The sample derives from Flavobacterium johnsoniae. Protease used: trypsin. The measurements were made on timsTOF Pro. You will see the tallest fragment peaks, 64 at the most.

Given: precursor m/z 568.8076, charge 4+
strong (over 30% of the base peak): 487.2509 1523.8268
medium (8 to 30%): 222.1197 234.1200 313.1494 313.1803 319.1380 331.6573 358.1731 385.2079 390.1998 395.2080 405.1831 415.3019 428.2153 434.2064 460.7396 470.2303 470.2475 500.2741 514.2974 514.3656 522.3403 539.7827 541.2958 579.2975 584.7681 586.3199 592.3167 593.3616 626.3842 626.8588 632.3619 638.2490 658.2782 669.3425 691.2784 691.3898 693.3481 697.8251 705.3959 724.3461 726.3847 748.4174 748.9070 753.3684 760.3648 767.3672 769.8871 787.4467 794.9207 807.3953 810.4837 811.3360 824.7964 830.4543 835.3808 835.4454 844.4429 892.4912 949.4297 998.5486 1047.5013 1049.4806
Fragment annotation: 390.1998: y3+, 487.2509: y4+, 586.3199: y5+, 767.3672: y13++, 626.3842: b6+, 705.3959: b13++, 1523.8268: b14+, 470.2303: y4-NH3+, 835.4454: b15-NH3++, 385.2079: internal-GVLD
Candidate: IKGVLDISGIHEFNYVPNEK
Assignment confidence: highly likely
Calculated monoisotopic mass: 2271.1899 Da
Error: +5.0 ppm
Matched intensity: 30%
Bonds covered: 7 of 19
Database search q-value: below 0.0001
From protein: CarboxypepD_reg-like domain-containing protein (SAMN05444388_11198, A0A1M5TEN5)
Order not fixed by the main ion series: I1-D6, S8-F13, N18-K20